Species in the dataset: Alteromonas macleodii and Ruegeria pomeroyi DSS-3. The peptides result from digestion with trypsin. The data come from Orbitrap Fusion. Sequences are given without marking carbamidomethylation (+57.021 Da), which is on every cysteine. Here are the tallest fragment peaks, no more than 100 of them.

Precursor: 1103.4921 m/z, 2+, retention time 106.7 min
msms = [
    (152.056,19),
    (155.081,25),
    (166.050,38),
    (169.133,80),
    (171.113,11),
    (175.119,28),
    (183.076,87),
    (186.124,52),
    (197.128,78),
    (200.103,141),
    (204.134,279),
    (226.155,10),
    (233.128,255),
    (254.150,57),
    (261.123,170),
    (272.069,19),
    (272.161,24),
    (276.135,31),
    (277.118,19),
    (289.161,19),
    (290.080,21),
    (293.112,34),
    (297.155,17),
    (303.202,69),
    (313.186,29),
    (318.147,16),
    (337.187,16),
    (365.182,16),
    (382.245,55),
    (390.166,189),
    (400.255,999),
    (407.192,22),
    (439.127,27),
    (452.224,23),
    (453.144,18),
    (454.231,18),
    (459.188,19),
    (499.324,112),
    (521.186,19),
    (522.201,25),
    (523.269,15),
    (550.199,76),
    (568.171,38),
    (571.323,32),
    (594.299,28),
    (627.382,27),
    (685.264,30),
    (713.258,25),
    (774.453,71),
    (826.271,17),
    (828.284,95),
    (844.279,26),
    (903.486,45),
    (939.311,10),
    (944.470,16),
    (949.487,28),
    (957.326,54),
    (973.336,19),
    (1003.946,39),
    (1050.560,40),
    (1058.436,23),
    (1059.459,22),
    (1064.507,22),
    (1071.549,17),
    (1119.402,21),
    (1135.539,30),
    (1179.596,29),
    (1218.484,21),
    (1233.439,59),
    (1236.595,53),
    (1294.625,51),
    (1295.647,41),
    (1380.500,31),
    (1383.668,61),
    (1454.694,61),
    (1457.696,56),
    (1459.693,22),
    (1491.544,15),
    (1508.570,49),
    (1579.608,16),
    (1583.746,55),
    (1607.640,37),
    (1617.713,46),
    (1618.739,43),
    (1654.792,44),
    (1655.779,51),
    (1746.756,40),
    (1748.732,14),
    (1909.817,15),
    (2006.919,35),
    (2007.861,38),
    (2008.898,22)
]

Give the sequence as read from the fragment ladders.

The precursor is at m/z 1103.4921, its charge is 2+, and its neutral mass is 2204.970 Da.

We read the y series from the C-terminus, starting from water plus a proton (19.018):
y2 204.134: +185.116 = a gap that fits G + K (order open)
y3 303.202: +99.068 = V
y4 400.255: +97.053 = P
y5 499.324: +99.069 = V
y6 627.382: +128.058 = Q
y7 774.453: +147.071 = F
y8 903.486: +129.033 = E
y9 1050.560: +147.074 = F
y10 1179.596: +129.036 = E
y11 1294.625: +115.029 = D
y12 1457.696: +163.071 = Y
y13 1617.713: +160.017 = C(+57.02)
y14 1746.756: +129.043 = E
y15 1909.817: +163.061 = Y
How far from the last y ion to MH+? 296.16 = an unread stretch

b-ion series, N-terminus onward, starting at 1.007 (a proton):
b2 200.103: +199.096 = a gap that fits A + Q (order open)
b3 297.155: +97.052 = P
b(n) 1579.608: +1282.453 = an unread stretch

Result: [gap 199.096]PYECYDEFEFQVPV[gap 185.116], incomplete where a mass is shown.

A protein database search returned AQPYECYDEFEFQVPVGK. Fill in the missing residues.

AQ accounts for the 199.096 gap (calc. 199.096).
GK accounts for the 185.116 gap (calc. 185.116).
Whole peptide: calculated 2204.972 Da, measured 2204.970.

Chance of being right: 0.99
Annotation: {"y2+": 204.13, "y3+": 303.20, "y4+": 400.26, "y5+": 499.32, "y6+": 627.38, "y7+": 774.45, "y8+": 903.49, "y9+": 1050.56, "y10+": 1179.60, "y11+": 1294.63, "y12+": 1457.70, "y13+": 1617.71, "y14+": 1746.76, "y15+": 1909.82, "y16++": 1003.95, "b2+": 200.10, "b3+": 297.16, "b12+": 1579.61, "y2-H2O+": 186.12, "y4-H2O+": 382.25, "y17-NH3++": 1059.46, "b2-NH3+": 183.08, "int VP-CO": 169.13, "int VP": 197.13, "int PY-CO": 233.13, "int PVG": 254.15, "int PY": 261.12, "int EC-H2O": 272.07, "int FQ": 276.14, "int EF": 277.12, "int EC": 290.08, "int YE": 293.11, "int PYE": 390.17, "int CYD": 439.13, "int YEC": 453.14, "int DEFE": 521.19, "int PYEC": 550.20, "int ECYD": 568.17, "int PYECY": 713.26, "int PYECYD": 828.28}